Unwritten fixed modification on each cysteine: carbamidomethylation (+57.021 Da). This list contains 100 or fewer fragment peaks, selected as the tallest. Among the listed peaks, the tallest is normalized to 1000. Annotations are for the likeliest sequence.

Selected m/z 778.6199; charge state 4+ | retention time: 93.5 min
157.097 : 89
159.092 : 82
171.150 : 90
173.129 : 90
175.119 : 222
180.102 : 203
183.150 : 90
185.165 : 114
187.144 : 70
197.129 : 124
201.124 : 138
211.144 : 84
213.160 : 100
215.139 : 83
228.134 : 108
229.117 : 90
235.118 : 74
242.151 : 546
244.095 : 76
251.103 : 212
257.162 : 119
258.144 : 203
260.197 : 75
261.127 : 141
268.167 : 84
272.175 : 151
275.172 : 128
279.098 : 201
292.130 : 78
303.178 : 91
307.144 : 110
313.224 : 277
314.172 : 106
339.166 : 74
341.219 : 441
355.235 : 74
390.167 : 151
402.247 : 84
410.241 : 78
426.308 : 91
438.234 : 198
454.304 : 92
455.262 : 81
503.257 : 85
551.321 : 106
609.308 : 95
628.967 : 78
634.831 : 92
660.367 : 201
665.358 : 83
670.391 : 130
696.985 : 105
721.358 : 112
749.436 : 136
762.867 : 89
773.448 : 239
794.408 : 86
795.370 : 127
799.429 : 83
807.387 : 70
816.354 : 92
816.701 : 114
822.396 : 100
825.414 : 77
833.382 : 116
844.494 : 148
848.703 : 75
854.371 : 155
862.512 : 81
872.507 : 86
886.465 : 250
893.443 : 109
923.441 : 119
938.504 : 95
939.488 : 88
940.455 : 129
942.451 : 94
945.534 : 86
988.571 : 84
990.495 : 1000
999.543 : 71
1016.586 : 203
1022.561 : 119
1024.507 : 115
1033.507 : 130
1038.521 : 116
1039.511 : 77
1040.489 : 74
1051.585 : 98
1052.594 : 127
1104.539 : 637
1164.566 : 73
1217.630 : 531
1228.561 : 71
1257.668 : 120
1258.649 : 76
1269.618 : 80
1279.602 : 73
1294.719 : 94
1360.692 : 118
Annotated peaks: 159.092: Imm-W | 257.162: y2-H2O | 258.144: y2-NH3 | 275.172: y2 | 438.234: y3 | 551.321: y4 | 634.831: b11 2+ | 660.367: b5 | 665.358: y5 | 773.448: b6 | 794.408: y6 | 807.387: b14-H2O 2+ | 816.354: b21 3+ | 844.494: b7 | 854.371: b22 3+ | 923.441: y7 | 942.451: b16 2+ | 945.534: b8 | 988.571: a9 | 999.543: b9-NH3 | 1016.586: b9 | 1024.507: y8 | 1228.561: y10
Proposed sequence: RIWFGLATAHDFESHDGM[Oxidation]TEENLYQK (high)
Modified residues: oxidation on M18; Molecular formula: C138H199N37O44S; Error: +10.0 ppm; Bond coverage: 14 of 25; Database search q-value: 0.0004; Measured neutral mass: 3110.450 Da

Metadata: Cleaved with trypsin. Acquired on Q Exactive.